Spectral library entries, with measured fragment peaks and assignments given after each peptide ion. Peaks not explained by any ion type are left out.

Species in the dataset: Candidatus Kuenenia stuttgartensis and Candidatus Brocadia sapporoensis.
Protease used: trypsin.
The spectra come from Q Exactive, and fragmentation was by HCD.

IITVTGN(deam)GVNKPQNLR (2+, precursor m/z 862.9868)
173.129 49 int TV-CO
175.119 28 y1
187.145 7 int IT-CO
197.129 11 int IT-H2O
199.181 94 a2
201.124 46 int TV
215.139 21 int IT
226.119 11 int PQ
227.176 77 b2
240.135 9 int VTG-H2O
243.146 7 int NK
258.145 7 int VTG
284.163 9 int TVT-H2O
288.203 9 y2
302.171 13 int TVT
310.214 89 b3-H2O
328.225 50 b3
402.250 7 y3
409.283 18 b4-H2O
415.260 9 int ITVT
513.299 17 y9++
570.814 14 y10++
599.323 11 y11++
610.334 8 y5-NH3
627.360 100 y5
649.849 19 y12++
749.907 31 y14++
755.452 17 y6
869.496 28 y7
968.563 10 y8
1008.564 11 y9-NH3
1025.586 92 y9
1123.587 10 y10-NH3
1140.618 39 y10
1197.638 66 y11
1280.669 13 y12-H2O
1298.692 79 y12
1397.760 13 y13
1498.808 26 y14
Reliability: very high

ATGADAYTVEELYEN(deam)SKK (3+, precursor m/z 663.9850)
145.098 58 a2
147.113 100 y1
155.082 39 b2-H2O
173.093 44 b2
212.104 31 b3-H2O
230.115 19 b3
244.095 48 int GAD
275.208 19 y2
315.132 18 int GADA
362.241 58 y3
477.271 36 y4
606.316 22 y5
769.378 39 y6
882.451 22 y7
909.421 13 y16++
1011.509 26 y8
1140.546 37 y9
1239.626 15 y10
1340.664 23 y11
Reliability: very high

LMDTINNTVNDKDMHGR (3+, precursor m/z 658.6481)
158.093 17 y1-NH3
175.119 59 y1
217.138 100 a2
232.141 27 y2
245.132 18 b2
360.157 13 b3
369.200 23 y3
500.242 57 y4
692.304 18 y12-NH3++
700.827 22 y12++
743.370 34 y6
955.417 12 y8-NH3
972.429 50 y8
1071.519 19 y9
1286.596 18 y11
1400.641 12 y12
1401.657 14 y12 isotope
Reliability: very high

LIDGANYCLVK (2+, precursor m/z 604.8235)
84.082 2 K-NH3 immonium
86.097 100 L/I immonium
129.103 4 y1-H2O
130.087 3 y1-NH3
136.076 2 Y immonium
147.113 6 y1
173.057 2 int DG
199.181 66 a2
201.124 1 int ID-CO
227.176 8 b2
229.119 2 int ID
244.094 3 int DGA
246.182 4 y2
267.080 1 int YC
278.115 3 int NY
286.141 1 int IDG
342.203 1 b3
358.137 4 int DGAN
359.266 4 y3
380.165 2 int YCL
381.124 3 int NYC
406.172 1 int GANY
462.276 5 y4
494.207 2 int NYCL
625.337 2 y5
739.385 3 y6
867.442 5 y8
982.471 14 y9
1095.555 1 y10
Reliability: very high